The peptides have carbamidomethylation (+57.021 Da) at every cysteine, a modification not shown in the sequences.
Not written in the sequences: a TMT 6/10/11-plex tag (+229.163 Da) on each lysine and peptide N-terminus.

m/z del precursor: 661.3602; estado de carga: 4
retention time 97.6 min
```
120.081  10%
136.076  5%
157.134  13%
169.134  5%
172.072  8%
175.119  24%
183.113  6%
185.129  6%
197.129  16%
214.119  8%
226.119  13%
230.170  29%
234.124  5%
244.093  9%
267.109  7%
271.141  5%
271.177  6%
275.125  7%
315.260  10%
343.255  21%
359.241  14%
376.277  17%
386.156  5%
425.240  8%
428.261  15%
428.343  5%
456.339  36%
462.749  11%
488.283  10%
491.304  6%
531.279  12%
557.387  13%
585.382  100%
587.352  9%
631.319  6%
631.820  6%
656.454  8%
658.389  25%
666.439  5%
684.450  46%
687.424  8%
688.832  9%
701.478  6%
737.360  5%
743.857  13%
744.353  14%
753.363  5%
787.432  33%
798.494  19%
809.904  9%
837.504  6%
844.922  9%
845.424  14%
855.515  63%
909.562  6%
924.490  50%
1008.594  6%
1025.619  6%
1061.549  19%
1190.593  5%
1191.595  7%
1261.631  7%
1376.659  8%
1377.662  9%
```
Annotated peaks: 175.119 [y1]; 359.241 [y3]; 488.283 [y4]; 587.352 [y5]; 658.389 [y6]; 787.432 [y7]; 924.490 [y8]; 462.749 [y8^2]; 1061.549 [y9]; 531.279 [y9^2]; 1190.593 [y10]; 1261.631 [y11]; 631.319 [y11^2]; 1376.659 [y12]; 688.832 [y12^2]; 844.922 [y15^2]; 343.255 [b1]; 456.339 [b2]; 585.382 [b3]; 684.450 [b4]; 798.494 [b5]; 855.515 [b6]; 1025.619 [b8]; 271.177 [y2-NH3]; 743.857 [y13-H2O^2]; 744.353 [y13-NH3^2]; 666.439 [b4-H2O]; 837.504 [b6-H2O]; 1008.594 [b8-NH3]; 315.260 [a1]; 428.343 [a2]; 557.387 [a3]; 656.454 [a4]; 157.134 [internal AL-CO]; 172.072 [internal NG]; 185.129 [internal AL]; 214.119 [internal VN]; 244.093 [internal QD]; 267.109 [internal EH]; 271.141 [internal VNG]; 275.125 [internal HH]; 230.170 [tag ion]; 631.820 [y11^2 M+1]; 845.424 [y15^2 M+1]; 1377.662 [y12 M+1]
Interpretation: LLEVNGVALQDAEHHEAVEALR
Conf.: very strong
Alternatives: nothing close
Elemental formula: C112[13C]4H189N32[15N]O37; Calculated mass: 2641.4027 Da; Precursor mass error: +3.4 ppm; Intensity explained: 83%; Backbone bonds with an ion: 19 of 21; Protein: Protein scribble homolog (Scrib, Q80U72); Protein positions: 766-787; Protein's organism: Mus musculus; Precursor neutral mass: 2641.412 Da; Stretches of unproven order: L9-Q10, A20-L21

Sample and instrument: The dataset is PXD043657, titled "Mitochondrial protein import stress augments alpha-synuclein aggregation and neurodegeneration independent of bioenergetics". The analysed material came from Mus musculus. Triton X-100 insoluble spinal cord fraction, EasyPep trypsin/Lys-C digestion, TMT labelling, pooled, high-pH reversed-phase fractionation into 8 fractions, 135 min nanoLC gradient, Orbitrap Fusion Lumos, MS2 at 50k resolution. Conditions of this sample: material: spinal cord, Triton X-100 insoluble fraction; extract: 0.5% Triton X-100 insoluble fraction. Proteolytic enzyme: trypsin. Data acquired on Orbitrap Fusion Lumos.